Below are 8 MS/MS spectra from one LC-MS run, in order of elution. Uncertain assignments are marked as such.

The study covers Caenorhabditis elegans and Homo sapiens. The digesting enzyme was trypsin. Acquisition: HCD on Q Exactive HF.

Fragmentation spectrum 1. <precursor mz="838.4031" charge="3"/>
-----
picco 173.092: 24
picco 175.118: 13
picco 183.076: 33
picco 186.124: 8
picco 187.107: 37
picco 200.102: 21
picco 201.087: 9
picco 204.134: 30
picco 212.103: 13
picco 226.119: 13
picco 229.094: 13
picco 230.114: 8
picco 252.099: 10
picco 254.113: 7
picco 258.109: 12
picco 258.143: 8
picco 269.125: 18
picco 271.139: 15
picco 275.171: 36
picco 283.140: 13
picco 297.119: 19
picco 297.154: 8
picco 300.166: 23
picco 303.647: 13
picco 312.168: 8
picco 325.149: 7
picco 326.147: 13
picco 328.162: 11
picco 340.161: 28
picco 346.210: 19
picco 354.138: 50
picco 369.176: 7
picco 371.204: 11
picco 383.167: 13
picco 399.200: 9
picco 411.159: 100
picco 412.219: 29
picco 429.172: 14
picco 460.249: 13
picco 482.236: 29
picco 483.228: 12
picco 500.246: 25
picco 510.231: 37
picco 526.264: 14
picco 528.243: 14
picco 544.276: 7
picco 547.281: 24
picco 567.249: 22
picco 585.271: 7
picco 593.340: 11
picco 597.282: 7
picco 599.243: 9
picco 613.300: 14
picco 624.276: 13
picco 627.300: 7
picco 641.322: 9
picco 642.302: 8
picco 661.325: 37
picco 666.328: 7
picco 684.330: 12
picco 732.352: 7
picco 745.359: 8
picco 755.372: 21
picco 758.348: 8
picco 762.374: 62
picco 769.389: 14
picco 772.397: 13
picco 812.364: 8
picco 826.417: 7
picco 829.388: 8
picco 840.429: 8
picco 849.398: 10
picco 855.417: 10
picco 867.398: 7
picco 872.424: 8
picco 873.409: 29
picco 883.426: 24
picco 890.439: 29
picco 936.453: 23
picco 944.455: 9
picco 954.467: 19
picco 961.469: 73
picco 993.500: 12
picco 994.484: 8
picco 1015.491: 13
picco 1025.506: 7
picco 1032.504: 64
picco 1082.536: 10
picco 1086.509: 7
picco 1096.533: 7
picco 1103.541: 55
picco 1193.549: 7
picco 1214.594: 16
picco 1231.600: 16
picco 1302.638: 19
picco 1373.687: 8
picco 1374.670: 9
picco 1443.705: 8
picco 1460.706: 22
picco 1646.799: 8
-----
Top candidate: EAGGGGVGGPGAK(+58.01)SAAQAAAQTNSNAAGK [likely]
Precursor neutral mass: 2512.187 Da
Explained peaks:
173.092	a2
183.076	b2-H2O
186.124	y2-H2O
187.107	y2-NH3
200.102	int AQ
201.087	b2
204.134	y2
212.103	int GGP
226.119	int PGA
229.094	int GGGG
230.114	a3
258.109	b3
258.143	y3-NH3
269.125	int GGPG
271.139	int AAQ
275.171	y3
283.140	int GPGA
297.119	b4-H2O
346.210	y4
354.138	b5-H2O
411.159	b6-H2O
412.219	int PGAK(+58.01)
429.172	b6
460.249	y5
500.246	a7
510.231	b7-H2O
528.243	b7
547.281	y6
567.249	b8-H2O
585.271	b8
597.282	b15-H2O++
624.276	b9-H2O
661.325	y7
732.352	b18-H2O++
762.374	y8
867.398	b12
872.424	y9-H2O
873.409	y9-NH3
890.439	y9
936.453	y20++
961.469	y10
1015.491	y11-NH3
1032.504	y11
1086.509	y12-NH3
1103.541	y12
1193.549	b15-H2O
1231.600	y13
1302.638	y14
1373.687	y15
1460.706	y16
1646.799	y17

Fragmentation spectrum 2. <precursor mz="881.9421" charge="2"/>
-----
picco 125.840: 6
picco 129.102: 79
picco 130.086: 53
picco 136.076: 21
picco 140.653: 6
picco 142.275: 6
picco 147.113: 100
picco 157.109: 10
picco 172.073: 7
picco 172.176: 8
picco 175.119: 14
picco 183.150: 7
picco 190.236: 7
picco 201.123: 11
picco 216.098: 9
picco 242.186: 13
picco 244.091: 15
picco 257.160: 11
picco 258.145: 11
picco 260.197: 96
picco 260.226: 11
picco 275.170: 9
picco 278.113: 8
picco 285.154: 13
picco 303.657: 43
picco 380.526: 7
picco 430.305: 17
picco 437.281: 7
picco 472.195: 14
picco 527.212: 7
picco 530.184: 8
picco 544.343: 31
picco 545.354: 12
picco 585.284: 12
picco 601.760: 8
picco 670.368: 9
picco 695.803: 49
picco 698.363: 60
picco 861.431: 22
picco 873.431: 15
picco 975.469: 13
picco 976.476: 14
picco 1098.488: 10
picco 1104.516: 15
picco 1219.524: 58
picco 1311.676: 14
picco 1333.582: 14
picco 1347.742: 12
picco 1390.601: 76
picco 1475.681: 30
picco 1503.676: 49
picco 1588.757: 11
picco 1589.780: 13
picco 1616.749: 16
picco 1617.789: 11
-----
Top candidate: unknown
Precursor neutral mass: 1761.870 Da

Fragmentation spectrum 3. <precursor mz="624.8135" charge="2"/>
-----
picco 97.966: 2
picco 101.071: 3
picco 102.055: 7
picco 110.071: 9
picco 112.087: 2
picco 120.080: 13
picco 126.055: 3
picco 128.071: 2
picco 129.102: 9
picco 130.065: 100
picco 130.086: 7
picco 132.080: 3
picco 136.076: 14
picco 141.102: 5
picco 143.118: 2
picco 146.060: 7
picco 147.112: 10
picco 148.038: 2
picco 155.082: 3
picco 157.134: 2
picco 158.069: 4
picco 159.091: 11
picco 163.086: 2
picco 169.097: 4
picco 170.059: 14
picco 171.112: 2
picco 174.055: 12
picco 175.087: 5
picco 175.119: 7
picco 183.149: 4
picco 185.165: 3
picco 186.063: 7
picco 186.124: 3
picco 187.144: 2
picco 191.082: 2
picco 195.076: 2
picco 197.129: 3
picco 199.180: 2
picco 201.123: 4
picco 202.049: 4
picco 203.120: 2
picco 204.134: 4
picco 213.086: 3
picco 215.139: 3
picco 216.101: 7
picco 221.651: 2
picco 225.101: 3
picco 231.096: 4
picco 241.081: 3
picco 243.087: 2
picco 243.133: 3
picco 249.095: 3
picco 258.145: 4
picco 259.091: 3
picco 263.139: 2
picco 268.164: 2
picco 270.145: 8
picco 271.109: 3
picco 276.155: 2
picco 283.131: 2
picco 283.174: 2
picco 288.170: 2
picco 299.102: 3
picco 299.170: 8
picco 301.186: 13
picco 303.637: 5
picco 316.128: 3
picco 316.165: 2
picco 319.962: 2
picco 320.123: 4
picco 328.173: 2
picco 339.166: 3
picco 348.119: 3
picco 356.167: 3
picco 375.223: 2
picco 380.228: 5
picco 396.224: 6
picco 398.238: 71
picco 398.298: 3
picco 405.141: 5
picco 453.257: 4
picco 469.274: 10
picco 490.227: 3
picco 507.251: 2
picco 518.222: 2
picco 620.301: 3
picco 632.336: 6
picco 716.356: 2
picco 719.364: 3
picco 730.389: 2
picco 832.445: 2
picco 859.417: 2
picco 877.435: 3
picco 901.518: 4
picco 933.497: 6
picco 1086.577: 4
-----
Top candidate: unassigned
Precursor neutral mass: 1247.612 Da

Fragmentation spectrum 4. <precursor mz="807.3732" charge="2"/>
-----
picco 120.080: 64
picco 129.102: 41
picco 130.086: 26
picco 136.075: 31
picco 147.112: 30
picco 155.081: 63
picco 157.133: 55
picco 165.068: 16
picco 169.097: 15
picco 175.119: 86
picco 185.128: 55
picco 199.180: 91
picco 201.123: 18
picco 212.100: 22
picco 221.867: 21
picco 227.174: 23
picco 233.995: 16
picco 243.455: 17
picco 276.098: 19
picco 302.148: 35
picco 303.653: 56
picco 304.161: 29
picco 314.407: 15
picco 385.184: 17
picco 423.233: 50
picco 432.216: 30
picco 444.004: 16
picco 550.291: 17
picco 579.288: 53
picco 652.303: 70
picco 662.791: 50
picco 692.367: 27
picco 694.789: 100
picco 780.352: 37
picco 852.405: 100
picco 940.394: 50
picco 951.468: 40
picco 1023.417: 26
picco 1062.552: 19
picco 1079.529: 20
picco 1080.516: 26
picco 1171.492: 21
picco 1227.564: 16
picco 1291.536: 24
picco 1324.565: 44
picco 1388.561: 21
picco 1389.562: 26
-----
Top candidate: ALSDM(+15.99)QVC(+57.02)LFQER with an M+1 precursor [probable]
From protein: Coiled-coil domain-containing protein 77 (CCDC77, Q9BR77)
Precursor neutral mass: 1612.732 Da (M+1 peak)
Explained peaks:
120.080	imm(F)
157.133	a2
175.119	y1
185.128	b2
304.161	y2
432.216	y3
579.288	y4
662.791	y10-NH3++
692.367	y5
852.405	y6
951.468	y7
1079.529	y8
1324.565	y10-NH3

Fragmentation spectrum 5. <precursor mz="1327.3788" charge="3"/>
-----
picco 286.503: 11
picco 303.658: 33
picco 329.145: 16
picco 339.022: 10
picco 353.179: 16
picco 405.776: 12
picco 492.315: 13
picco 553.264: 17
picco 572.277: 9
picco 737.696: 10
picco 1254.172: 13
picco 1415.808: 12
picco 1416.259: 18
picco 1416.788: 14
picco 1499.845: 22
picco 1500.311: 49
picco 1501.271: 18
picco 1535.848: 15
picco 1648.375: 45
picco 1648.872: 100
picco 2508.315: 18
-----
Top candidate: no reliable match
Precursor neutral mass: 3979.115 Da

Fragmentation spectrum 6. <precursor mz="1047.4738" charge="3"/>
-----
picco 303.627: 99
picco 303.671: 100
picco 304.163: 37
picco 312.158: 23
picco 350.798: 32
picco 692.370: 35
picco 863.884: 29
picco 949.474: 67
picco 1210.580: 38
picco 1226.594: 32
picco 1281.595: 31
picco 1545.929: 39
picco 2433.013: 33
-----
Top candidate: DIFDDLC(+57.02)HM(+15.99)HIKSPMDFEWLKQC(+57.02)R with an M+3 precursor [unlikely]; DIFDDLC(+57.02)HMHIKSPM(+15.99)DFEWLKQC(+57.02)R with an M+3 precursor [unlikely]; EVGRPMC(+57.02)MTSVQMSNKEPEDMITGERK [unlikely]
Precursor neutral mass: 3139.400 Da (M+3 peak)
Explained peaks (top candidate):
1281.595	y9

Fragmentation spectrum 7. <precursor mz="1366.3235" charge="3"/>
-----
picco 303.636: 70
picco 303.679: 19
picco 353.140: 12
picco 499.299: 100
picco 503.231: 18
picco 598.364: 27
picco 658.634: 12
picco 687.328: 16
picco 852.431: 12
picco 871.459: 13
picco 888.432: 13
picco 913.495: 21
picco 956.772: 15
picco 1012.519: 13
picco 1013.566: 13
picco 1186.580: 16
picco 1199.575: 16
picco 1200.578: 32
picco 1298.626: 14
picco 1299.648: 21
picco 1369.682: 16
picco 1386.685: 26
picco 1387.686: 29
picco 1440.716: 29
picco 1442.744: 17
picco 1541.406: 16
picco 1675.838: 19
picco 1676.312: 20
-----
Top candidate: FLSDLVNC(+57.02)HVIAAPSMVAM(+15.99)FENFVSVTQEEDVPQVR with an M+2 precursor [unlikely]; FLSDLVNC(+57.02)HVIAAPSM(+15.99)VAMFENFVSVTQEEDVPQVR with an M+2 precursor [unlikely]
Too few site-determining ions to place the modification firmly.
Precursor neutral mass: 4095.949 Da (M+2 peak)
Explained peaks (top candidate):
499.299	y4
598.364	y5
1200.578	y10
1298.626	b11
1299.648	y11
1369.682	b12
1386.685	y12
1387.686	y12 13C
1440.716	b13

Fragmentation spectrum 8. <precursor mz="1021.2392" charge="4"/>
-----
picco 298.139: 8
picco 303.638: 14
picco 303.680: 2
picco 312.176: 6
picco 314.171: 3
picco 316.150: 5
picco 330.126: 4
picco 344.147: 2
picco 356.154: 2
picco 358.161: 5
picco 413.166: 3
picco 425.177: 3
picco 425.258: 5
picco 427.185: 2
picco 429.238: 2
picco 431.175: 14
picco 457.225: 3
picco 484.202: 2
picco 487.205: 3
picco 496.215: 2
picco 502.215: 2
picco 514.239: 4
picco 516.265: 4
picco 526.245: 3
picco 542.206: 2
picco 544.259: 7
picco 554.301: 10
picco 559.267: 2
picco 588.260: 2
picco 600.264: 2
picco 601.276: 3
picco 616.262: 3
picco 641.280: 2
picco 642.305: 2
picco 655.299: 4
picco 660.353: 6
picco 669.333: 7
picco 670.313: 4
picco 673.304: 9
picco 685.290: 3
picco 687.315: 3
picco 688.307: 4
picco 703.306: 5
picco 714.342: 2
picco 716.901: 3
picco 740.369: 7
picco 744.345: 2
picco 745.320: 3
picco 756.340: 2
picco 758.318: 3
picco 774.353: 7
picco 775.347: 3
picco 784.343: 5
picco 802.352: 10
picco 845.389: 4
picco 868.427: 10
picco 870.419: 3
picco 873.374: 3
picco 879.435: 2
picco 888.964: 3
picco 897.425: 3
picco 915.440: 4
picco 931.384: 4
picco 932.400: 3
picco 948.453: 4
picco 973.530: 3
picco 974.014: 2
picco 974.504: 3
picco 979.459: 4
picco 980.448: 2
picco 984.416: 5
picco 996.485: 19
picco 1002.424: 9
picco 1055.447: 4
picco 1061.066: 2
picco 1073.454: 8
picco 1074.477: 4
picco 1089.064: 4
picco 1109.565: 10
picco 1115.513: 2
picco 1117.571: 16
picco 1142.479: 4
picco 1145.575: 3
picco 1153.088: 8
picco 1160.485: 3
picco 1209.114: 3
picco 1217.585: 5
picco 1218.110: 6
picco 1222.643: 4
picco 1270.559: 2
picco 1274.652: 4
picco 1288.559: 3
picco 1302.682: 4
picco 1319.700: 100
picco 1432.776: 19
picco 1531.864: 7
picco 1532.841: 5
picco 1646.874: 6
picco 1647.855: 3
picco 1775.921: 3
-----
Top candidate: DSLDLEEEAASGASSALEAGGSSGLEDVLPLLQQADELHR with an M+2 precursor [confident]
From protein: Regulator of microtubule dynamics protein 3 (RMDN3, Q96TC7)
Precursor neutral mass: 4080.928 Da (M+2 peak)
Explained peaks:
298.139	b3-H2O
312.176	y2
314.171	int ALE
316.150	b3
330.126	int EEA
344.147	int EDV
358.161	int DLE
413.166	b4-H2O
425.258	y3
431.175	b4
457.225	int LEDV
487.205	int DLEE
516.265	a5
526.245	b5-H2O
544.259	b5
554.301	y4
655.299	b6-H2O
660.353	y11++
669.333	y5
673.304	b6
716.901	y12++
740.369	y6
774.353	a7
784.343	b7-H2O
802.352	b7
868.427	y7
931.384	b8
973.530	y17++
979.459	y8-NH3
984.416	b9-H2O
996.485	y8
1002.424	b9
1055.447	b10-H2O
1073.454	b10
1089.064	y20++
1109.565	y9
1117.571	y21++
1142.479	b11-H2O
1153.088	y22++
1160.485	b11
1209.114	y23-NH3++
1222.643	y10
1270.559	b13-H2O
1288.559	b13
1302.682	y11-NH3
1319.700	y11
1432.776	y12
1531.864	y13
1646.874	y14
1775.921	y15